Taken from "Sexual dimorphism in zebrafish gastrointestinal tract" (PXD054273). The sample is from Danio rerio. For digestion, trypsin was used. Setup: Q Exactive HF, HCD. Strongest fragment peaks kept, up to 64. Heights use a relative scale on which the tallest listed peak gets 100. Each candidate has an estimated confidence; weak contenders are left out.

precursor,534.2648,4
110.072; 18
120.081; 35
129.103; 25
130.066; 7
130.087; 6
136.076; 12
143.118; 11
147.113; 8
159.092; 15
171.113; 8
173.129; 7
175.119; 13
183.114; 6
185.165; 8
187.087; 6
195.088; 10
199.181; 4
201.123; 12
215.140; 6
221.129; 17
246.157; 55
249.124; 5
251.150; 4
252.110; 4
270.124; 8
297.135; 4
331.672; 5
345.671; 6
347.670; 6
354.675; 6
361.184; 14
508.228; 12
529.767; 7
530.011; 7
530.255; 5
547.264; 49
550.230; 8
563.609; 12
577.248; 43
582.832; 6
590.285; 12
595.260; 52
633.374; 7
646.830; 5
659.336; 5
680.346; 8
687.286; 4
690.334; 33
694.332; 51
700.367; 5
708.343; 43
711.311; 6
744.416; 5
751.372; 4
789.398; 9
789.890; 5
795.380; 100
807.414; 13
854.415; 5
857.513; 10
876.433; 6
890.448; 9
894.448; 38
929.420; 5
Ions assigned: y1 at 147.113; y4 at 550.230; y5 at 687.286; y7 at 929.420; y9^2+ at 590.285; y10^2+ at 646.830; y13^2+ at 789.398; y1-H2O at 129.103; y1-NH3 at 130.087; y3-NH3^2+ at 187.087; b2-H2O at 297.135; b6-H2O at 711.311; b11-NH3^2+ at 659.336; precursor-H2O^4+ at 529.767; precursor-NH3^4+ at 530.011; H immonium at 110.072; W immonium at 159.092
Putative peptide: QWIEGDLLHLEIHC[Carbamidomethyl]QDK
How sure: 90%
Mods: carbamidomethylation on C14
Matched intensity: 16%
Bond coverage: 7 of 16
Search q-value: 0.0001
Protein: Cellular retinol-binding protein type II (rbp2a, Q8UVG6)
Protein positions: 109-125
Observed mass: 2133.030 Da
Apparently also in the isolation window: GHGAGGASIVTFWDAR (3+), giving y1 at 175.119; b2 at 195.088; y2 at 246.157; b3 at 252.110; y3 at 361.184; b7 at 508.228; y4 at 547.264; b8 at 595.260; y5 at 694.332; b9 at 708.343; y6 at 795.380; b10 at 807.414; y7 at 894.448